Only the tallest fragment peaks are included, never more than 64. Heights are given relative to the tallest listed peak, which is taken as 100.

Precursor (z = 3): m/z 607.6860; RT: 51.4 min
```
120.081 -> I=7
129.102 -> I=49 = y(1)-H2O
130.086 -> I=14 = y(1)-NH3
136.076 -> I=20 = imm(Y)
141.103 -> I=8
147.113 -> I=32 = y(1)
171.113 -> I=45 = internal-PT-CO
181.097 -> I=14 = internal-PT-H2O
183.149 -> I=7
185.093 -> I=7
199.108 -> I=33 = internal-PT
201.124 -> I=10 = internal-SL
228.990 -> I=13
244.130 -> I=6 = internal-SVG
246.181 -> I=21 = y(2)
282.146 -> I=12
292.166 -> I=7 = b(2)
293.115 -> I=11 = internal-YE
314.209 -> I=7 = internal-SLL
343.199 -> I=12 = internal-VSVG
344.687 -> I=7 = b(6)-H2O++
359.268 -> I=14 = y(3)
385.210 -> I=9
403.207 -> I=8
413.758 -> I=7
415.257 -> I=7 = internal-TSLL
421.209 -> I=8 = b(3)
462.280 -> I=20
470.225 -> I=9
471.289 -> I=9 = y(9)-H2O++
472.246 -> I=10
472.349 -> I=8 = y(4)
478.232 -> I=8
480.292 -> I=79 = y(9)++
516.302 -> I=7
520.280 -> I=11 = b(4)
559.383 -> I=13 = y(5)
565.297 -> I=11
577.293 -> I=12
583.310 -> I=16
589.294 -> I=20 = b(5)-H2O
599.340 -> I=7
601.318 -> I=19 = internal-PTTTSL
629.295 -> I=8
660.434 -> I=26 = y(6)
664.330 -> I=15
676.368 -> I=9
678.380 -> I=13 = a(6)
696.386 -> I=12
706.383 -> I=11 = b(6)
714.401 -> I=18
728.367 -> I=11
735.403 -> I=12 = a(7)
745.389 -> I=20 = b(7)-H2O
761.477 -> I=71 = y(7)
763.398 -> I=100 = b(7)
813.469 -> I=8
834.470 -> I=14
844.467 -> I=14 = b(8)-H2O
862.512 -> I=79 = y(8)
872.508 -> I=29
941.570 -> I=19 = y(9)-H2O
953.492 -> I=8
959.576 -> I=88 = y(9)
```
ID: KYEVSVGVPTTTSLLVK - 99%
Modifications: none
Monoisotopic mass: 1820.0295 Da
Error: +3.7 ppm
Share of listed intensity explained: 75%
Bond coverage: 14 of 16

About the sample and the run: Sample conditions: organism: Metallosphaera javensis; material: whole cells; treatment: none (host monoculture). Proteolytic enzyme: trypsin. Peptides were fragmented with HCD and the spectra were recorded on Orbitrap Exploris 480.